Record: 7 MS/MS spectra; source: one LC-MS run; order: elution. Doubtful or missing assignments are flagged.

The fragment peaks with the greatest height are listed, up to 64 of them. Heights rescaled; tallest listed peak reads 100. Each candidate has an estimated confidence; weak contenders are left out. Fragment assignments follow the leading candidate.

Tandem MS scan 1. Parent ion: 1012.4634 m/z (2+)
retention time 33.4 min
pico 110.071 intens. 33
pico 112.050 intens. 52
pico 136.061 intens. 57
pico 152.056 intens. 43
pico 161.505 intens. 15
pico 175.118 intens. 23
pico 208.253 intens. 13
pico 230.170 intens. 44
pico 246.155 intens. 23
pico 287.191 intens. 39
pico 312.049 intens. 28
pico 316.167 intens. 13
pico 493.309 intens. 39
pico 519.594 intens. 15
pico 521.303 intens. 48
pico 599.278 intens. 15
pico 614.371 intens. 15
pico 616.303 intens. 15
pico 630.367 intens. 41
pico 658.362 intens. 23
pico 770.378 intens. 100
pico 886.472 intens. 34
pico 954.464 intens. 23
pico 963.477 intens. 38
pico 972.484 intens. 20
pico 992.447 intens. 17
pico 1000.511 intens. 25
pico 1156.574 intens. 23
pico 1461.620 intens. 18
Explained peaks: 175.12 is y1, 246.16 is y2, 616.30 is y6, 770.38 is y8, 287.19 is b1, 521.30 is b3, 658.36 is b4, 886.47 is b6, 1000.51 is b7, 599.28 is y6-17, 1156.57 is b9-98, 493.31 is a3, 630.37 is a4, 963.48 is prec-98^2, 110.07 is immonium H, 230.17 is cleaved tag
Best match: (+229.16)-GPHHLDNSS(+79.97)PGPGSEAR [probable]

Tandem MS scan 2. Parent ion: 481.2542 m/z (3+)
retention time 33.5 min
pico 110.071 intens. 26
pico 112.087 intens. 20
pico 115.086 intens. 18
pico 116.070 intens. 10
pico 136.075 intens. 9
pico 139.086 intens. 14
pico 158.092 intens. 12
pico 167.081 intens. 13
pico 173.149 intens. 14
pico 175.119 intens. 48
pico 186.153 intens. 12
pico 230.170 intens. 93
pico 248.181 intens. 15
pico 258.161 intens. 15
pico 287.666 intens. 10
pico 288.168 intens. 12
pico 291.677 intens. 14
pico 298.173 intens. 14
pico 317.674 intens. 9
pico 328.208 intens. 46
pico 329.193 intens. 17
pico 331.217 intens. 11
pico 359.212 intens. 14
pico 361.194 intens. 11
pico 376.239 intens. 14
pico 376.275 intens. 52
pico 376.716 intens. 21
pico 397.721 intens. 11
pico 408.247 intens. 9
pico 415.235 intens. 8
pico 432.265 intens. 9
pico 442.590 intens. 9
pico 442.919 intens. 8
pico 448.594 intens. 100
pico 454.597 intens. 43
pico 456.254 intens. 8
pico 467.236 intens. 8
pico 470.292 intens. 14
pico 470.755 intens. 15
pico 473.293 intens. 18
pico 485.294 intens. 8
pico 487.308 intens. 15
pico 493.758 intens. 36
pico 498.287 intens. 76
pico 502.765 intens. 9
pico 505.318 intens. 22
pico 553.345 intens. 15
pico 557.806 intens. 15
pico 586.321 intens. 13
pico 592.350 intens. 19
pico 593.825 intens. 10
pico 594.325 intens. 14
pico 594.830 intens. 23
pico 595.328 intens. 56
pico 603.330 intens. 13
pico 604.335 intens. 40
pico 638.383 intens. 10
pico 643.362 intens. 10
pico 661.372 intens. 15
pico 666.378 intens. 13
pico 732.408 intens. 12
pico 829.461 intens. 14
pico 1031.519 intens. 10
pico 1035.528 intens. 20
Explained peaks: 376.28 is y1, 505.32 is y2, 592.35 is y3, 359.21 is b1, 258.16 is b2^2, 487.31 is y2-18, 288.17 is y3-17^2, 661.37 is y4-98, 732.41 is y5-98, 829.46 is y6-98, 415.24 is y6-98^2, 498.29 is b2-17, 298.17 is b3-17^2, 666.38 is b4-17, 376.72 is b5-98^2, 331.22 is a1, 448.59 is prec-98^3, 112.09 is immonium R-17, 230.17 is cleaved tag
Best match: (+229.16)-ERPAS(+79.97)SEK(+229.16) [secure]

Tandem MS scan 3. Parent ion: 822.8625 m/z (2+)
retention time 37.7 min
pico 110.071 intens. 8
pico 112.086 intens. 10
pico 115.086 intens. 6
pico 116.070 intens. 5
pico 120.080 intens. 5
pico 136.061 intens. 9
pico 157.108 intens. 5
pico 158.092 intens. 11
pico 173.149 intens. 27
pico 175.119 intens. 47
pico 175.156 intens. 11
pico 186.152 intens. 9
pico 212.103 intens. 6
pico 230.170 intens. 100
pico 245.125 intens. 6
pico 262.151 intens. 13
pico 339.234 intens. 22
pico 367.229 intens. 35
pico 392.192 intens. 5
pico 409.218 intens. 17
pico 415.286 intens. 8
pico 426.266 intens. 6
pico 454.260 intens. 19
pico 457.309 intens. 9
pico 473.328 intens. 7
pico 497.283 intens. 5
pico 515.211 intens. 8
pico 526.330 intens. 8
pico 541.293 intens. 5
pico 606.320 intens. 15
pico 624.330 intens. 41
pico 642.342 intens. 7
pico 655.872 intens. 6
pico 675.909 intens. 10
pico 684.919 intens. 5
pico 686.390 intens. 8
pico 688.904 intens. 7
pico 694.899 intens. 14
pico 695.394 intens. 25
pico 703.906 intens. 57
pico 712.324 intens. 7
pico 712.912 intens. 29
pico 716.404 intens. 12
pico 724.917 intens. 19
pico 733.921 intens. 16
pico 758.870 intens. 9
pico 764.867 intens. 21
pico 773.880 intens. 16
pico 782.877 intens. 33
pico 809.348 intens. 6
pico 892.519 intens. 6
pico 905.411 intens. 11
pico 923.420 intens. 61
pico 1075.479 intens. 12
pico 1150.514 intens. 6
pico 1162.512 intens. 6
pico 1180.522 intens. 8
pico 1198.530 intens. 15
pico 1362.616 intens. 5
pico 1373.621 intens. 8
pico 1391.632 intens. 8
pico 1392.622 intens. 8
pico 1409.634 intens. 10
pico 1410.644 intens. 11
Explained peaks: 175.12 is y1, 262.15 is y2, 409.22 is y3, 712.32 is y6, 923.42 is y8, 367.23 is b1, 454.26 is b2, 541.29 is b3, 157.11 is y1-18, 158.09 is y1-17, 245.13 is y2-17, 392.19 is y3-17, 809.35 is y7-17, 905.41 is y8-18, 1180.52 is y11-98, 624.33 is b4-98, 339.23 is a1, 426.27 is a2, 773.88 is prec-98^2, 515.21 is internal PNSSE, 110.07 is immonium H, 112.09 is immonium R-17, 120.08 is immonium F, 230.17 is cleaved tag
Best match: (+229.16)-HSST(+79.97)PNSSEFSR [secure]

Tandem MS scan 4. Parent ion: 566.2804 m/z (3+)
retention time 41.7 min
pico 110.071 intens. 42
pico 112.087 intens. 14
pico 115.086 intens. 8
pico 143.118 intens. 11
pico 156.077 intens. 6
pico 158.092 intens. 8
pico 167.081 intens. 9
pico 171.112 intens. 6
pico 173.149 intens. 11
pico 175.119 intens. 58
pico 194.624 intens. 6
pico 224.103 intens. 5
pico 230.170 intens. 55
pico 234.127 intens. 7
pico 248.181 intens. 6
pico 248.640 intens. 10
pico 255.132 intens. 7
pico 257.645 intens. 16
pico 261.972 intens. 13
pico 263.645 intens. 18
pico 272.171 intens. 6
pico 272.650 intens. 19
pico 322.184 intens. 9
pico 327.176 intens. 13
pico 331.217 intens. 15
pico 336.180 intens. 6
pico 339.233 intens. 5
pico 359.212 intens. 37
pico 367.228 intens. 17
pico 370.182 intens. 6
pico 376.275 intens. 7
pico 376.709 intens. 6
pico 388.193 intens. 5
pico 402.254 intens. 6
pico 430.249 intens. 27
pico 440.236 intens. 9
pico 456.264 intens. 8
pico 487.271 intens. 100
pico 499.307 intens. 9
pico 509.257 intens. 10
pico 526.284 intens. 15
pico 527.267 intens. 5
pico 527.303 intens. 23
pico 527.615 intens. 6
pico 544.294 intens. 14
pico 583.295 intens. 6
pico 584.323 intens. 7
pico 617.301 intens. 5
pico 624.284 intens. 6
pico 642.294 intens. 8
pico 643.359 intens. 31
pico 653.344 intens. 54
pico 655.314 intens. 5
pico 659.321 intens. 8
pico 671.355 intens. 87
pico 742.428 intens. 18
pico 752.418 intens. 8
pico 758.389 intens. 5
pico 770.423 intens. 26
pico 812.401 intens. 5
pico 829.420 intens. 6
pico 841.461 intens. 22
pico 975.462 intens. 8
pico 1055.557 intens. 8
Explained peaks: 175.12 is y1, 331.22 is y2, 194.62 is y3^2, 359.21 is b1, 430.25 is b2, 487.27 is b3, 584.32 is b4, 671.36 is b5, 770.42 is b6, 841.46 is b7, 1055.56 is b9, 158.09 is y1-17, 544.29 is y5-98, 272.65 is y5-98^2, 659.32 is y6-98, 758.39 is y7-98, 829.42 is y8-98, 653.34 is b5-18, 752.42 is b6-18, 402.25 is a2, 643.36 is a5, 742.43 is a6, 143.12 is internal VA-28, 171.11 is internal VA, 112.09 is immonium R-17, 230.17 is cleaved tag
Best match: (+229.16)-EAGPSVAVDSS(+79.97)GRR [uncertain]; (+229.16)-EAGPSVAVDS(+79.97)SGRR [outside chance]

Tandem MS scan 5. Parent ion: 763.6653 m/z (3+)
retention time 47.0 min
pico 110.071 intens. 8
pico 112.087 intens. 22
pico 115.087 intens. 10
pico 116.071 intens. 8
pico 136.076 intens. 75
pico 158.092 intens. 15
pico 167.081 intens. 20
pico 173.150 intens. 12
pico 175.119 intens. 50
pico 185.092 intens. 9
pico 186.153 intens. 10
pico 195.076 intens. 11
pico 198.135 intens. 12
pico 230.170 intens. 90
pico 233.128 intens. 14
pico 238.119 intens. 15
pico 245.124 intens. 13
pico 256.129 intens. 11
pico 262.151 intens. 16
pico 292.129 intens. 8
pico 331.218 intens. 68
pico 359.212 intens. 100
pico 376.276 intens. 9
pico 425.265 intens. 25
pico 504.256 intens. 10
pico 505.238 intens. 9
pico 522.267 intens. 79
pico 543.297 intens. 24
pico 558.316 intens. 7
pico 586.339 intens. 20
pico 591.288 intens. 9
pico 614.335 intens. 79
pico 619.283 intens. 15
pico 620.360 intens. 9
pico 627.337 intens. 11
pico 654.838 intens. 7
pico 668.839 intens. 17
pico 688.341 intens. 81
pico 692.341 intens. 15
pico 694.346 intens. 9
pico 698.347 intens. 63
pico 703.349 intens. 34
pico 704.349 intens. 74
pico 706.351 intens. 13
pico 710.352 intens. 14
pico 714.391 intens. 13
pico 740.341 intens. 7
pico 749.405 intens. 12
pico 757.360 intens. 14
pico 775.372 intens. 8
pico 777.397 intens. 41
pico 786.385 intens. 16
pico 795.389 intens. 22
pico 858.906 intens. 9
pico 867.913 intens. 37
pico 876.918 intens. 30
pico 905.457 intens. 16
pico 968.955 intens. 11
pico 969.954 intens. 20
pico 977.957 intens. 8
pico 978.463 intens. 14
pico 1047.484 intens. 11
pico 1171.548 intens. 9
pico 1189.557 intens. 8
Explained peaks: 175.12 is y1, 262.15 is y2, 522.27 is y4, 359.21 is b1, 543.30 is b3, 614.34 is b4, 777.40 is b5, 905.46 is b6, 668.84 is b10^2, 158.09 is y1-17, 245.12 is y2-17, 504.26 is y4-18, 505.24 is y4-17, 591.29 is y5-98, 688.34 is y6-98, 703.35 is b11-98^2, 331.22 is a1, 586.34 is a4, 749.41 is a5, 167.08 is internal PS-18, 185.09 is internal PS, 238.12 is internal PSA-18, 256.13 is internal PSA, 292.13 is internal YQ, 112.09 is immonium R-17, 136.08 is immonium Y, 230.17 is cleaved tag
Best match: (+229.16)-EPSAYQSSTRS(+79.97)PS(+79.97)PYSR [favoured]; (+229.16)-EPSAYQSS(+79.97)TRSPS(+79.97)PYSR [outside chance]; (+229.16)-EPSAYQS(+79.97)STRSPS(+79.97)PYSR [outside chance]; (+229.16)-EPSAYQSST(+79.97)RSPS(+79.97)PYSR [outside chance]

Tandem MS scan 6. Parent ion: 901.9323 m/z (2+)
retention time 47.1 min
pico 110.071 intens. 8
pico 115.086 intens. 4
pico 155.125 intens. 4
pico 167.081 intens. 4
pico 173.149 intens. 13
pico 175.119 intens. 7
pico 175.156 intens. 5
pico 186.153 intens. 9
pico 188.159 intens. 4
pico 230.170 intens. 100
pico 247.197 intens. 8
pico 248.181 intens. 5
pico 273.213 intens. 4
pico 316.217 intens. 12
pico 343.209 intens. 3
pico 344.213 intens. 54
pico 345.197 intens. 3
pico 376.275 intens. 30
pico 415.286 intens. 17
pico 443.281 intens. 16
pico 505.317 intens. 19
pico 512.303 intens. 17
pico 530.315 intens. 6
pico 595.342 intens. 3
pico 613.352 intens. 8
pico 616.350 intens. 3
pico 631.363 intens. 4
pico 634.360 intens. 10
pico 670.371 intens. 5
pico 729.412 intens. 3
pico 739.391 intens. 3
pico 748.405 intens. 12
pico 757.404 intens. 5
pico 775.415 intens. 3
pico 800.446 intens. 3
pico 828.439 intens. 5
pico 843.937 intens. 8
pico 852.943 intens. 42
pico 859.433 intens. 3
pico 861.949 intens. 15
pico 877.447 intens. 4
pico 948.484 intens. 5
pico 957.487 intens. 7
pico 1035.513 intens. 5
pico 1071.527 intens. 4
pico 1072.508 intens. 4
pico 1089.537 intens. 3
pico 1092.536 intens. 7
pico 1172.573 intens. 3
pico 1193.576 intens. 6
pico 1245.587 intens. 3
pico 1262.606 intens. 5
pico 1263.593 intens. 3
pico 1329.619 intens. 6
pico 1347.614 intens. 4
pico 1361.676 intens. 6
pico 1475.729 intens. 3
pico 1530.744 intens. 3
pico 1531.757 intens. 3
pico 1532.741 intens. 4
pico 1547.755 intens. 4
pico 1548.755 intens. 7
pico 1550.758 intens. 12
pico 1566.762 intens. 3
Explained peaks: 376.28 is y1, 505.32 is y2, 634.36 is y3, 748.41 is y4, 877.45 is y5, 948.48 is y6, 1035.51 is y7, 1092.54 is y8, 1193.58 is y9, 344.21 is b1, 443.28 is b2, 616.35 is y3-18, 859.43 is y5-18, 1262.61 is y10-98, 1361.68 is y11-98, 512.30 is b3-98, 613.35 is b4-98, 670.37 is b5-98, 757.40 is b6-98, 828.44 is b7-98, 957.49 is b8-98, 1071.53 is b9-98, 1329.62 is b11-98, 316.22 is a1, 415.29 is a2, 852.94 is prec-98^2, 230.17 is cleaved tag
Best match: (+229.16)-NVS(+79.97)TGSAENEEK(+229.16) [favoured]; (+229.16)-NVST(+79.97)GSAENEEK(+229.16) [outside chance]

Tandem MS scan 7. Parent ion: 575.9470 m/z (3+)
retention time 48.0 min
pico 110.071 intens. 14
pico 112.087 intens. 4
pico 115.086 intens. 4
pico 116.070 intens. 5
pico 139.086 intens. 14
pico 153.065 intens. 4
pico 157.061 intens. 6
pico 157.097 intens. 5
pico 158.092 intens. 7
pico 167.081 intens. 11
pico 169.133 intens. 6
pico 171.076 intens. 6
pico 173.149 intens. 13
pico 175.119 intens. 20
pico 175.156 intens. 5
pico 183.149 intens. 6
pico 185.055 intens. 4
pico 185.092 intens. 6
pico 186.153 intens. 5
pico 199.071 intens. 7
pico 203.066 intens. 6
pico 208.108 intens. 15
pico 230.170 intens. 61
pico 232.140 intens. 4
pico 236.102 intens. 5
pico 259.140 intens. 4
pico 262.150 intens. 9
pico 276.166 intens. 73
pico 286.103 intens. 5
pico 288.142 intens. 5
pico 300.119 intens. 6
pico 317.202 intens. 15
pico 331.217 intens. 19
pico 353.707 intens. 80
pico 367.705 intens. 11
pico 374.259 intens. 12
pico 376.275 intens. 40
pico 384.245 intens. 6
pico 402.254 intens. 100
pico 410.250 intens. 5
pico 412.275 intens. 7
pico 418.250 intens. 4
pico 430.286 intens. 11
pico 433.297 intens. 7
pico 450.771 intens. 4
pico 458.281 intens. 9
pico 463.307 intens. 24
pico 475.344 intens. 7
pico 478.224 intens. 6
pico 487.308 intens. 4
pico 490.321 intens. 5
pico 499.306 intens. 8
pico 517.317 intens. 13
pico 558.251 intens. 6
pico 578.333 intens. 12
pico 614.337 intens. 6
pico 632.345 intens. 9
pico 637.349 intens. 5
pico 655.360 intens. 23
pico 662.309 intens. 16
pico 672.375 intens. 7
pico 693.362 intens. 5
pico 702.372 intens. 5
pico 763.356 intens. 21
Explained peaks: 175.12 is y1, 276.17 is y2, 478.22 is y4, 288.14 is y5^2, 662.31 is y6, 763.36 is y7, 331.22 is b1, 402.25 is b2, 499.31 is b3, 158.09 is y1-17, 259.14 is y2-17, 558.25 is y5-17, 384.25 is b2-18, 655.36 is b5-98, 374.26 is a2, 300.12 is internal PSD, 112.09 is immonium R-17, 230.17 is cleaved tag
Best match: (+229.16)-TAPSS(+79.97)PLTSPSDTR [favoured]; (+229.16)-TAPS(+79.97)SPLTSPSDTR [outside chance]

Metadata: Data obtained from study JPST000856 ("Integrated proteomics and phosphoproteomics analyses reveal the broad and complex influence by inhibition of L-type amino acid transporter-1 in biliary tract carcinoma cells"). Sample organism: Homo sapiens. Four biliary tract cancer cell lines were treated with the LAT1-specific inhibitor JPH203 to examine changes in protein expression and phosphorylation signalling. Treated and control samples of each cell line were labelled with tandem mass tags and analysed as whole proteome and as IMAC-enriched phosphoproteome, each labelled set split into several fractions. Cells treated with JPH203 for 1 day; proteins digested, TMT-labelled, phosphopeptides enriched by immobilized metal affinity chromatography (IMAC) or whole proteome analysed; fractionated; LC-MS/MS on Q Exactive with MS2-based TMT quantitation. Experimental condition: strain: HuCCT1; material: biliary tract cancer cells; extract: IMAC phosphopeptide enrichment. Digest: trypsin. MS instrument: Q Exactive.